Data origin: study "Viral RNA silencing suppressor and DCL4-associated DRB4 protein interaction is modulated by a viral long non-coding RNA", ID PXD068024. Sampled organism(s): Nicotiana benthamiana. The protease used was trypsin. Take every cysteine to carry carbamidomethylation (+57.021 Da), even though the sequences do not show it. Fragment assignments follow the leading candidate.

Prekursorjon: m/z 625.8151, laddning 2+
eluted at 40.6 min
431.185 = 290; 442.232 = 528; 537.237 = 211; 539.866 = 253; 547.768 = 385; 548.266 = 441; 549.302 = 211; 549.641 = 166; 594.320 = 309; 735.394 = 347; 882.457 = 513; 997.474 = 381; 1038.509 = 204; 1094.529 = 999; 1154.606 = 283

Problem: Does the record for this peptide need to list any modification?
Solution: The answer is no.

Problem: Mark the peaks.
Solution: y(5) = 549.302; y(6) +W = 735.394; y(7) +F = 882.457; y(8) +D = 997.474; y(9) +P = 1094.529; y(9)++ = 547.768; y(9)++ isotope = 548.266

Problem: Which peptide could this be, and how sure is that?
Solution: GVPDFWVTAMK
ID confidence: 0.99

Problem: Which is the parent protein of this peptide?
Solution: Nucleosome assembly protein 1;3 (NAP1;3, Q70Z17, Nicotiana tabacum), residues 126 to 136.